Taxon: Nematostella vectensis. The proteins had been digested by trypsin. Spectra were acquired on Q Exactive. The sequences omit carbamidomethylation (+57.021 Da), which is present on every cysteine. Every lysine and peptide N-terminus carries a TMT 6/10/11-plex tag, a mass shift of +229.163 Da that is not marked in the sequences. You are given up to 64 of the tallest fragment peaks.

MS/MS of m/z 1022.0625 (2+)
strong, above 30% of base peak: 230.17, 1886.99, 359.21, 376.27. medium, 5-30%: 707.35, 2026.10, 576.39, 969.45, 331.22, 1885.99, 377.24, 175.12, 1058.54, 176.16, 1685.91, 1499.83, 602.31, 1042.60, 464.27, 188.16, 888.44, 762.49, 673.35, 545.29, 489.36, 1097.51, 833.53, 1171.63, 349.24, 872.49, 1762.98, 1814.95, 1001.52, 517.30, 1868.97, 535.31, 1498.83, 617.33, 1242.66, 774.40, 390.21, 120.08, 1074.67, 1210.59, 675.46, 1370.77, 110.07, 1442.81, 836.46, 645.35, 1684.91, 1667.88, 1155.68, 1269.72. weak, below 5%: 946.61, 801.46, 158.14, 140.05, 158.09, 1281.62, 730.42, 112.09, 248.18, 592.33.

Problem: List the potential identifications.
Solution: FSAGDFDQLASVSLK (99%)

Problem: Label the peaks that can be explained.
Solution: y1 = 376.27 | y2 = 489.36 | y3 = 576.39 | y4 = 675.46 | y5 = 762.49 | y6 = 833.53 | y7 = 946.61 | y8 = 1074.67 | b1 = 377.24 | b2 = 464.27 | b3 = 535.31 | b4 = 592.33 | b5 = 707.35 | b7 = 969.45 | b8 = 1097.51 | b9 = 1210.59 | b10 = 1281.62 | b3-H2O = 517.30 | a1 = 349.24 | immonium F = 120.08 | intact tag = 230.17

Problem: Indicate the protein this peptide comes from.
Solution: Peptidase M16 C-terminal domain-containing protein (NEMVEDRAFT_v1g246739, A7SQB7), residues 658 to 672.

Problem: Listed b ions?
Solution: b1, b2, b3, b4, b5, b7, b8, b9 and b10.

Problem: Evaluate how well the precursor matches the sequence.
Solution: Since the calculated m/z is 1022.0618, the error works out to +0.7 ppm.

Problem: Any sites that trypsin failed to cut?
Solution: No, none.